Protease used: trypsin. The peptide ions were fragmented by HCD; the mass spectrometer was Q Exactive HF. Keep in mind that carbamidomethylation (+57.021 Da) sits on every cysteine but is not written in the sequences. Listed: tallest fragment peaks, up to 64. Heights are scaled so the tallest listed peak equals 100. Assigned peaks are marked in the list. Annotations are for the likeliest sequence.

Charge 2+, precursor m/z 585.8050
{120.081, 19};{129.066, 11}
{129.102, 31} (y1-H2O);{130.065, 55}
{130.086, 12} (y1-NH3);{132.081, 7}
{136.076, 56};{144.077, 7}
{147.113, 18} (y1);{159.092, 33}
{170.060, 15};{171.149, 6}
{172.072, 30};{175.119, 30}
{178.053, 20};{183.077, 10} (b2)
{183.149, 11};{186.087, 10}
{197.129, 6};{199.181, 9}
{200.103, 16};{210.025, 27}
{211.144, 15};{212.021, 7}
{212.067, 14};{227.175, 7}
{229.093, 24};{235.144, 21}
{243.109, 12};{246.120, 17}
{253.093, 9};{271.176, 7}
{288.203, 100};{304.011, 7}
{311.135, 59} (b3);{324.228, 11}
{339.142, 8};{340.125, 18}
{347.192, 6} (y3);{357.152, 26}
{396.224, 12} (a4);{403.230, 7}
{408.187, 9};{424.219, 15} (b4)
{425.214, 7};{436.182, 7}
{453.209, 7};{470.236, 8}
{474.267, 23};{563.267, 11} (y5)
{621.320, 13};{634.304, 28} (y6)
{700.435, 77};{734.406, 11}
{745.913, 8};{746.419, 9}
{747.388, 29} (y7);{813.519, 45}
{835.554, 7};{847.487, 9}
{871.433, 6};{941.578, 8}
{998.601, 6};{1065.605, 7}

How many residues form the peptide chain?
It has 11 residues.

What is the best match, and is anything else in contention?
1. (-17.03)-QAQILASEAEK [99%]

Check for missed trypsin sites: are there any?
No missed sites.